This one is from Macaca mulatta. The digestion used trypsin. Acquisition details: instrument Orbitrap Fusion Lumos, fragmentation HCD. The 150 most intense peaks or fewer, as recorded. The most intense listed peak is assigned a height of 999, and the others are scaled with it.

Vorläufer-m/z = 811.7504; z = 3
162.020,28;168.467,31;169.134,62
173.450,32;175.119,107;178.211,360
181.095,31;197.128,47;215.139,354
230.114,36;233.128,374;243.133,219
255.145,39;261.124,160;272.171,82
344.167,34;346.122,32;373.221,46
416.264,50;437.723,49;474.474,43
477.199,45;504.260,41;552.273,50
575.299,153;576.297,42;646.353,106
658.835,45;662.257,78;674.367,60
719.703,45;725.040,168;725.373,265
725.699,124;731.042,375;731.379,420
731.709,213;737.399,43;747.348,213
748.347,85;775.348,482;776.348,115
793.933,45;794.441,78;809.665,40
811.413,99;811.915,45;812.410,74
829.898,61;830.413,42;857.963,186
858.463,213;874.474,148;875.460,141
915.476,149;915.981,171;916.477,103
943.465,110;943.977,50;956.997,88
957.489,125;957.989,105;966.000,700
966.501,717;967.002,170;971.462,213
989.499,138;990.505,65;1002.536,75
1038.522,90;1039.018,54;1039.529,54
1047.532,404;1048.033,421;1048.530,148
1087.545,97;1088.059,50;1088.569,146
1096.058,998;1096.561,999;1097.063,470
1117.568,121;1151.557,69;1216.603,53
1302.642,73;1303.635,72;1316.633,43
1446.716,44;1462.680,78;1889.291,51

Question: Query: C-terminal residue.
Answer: Arginine (R).

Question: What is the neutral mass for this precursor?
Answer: 2432.229 Da = 3 × (m/z − 1.00728).

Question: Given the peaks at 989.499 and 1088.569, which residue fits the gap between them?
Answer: A difference of 99.070 is observed; it matches valine (V), residue mass 99.068.

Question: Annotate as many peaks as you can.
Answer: y1 +R (175.119), y3 +QL (416.264), y5 +TE (646.353), y7 +TQ (875.460), y8 +N (989.499), y9 +V (1088.569), y12++ +RTQ (737.399), y13++ +L (793.933), y14++ +Q (857.963), y15++ +D (915.476), y16++ +T (966.000), y17++ +Y (1047.532), y18++ +P (1096.058), y18+++ (731.042), b2 +LE (243.133), b14++ (830.413), y16-H2O++ (956.997), y16-NH3++ (957.489), y17-H2O++ (1038.522), y18-NH3++ (1087.545), a2 (215.139), int TQ (230.114), int PY-CO (233.128), int PY (261.124), int PYTD (477.199), y18+++ M+1 (731.379), y18+++ M+2 (731.709), y13++ M+1 (794.441), y14++ M+1 (858.463), y15++ M+1 (915.981), y15++ M+2 (916.477), y16-NH3++ M+1 (957.989), y16++ M+1 (966.501), y16++ M+2 (967.002), y8 M+1 (990.505), y17-H2O++ M+1 (1039.018), y17-H2O++ M+2 (1039.529), y17++ M+1 (1048.033), y17++ M+2 (1048.530), y18++ M+1 (1096.561), y18++ M+2 (1097.063)

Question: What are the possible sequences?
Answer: LEPYTDQLRTQVNTQTEQLR, probability 0.99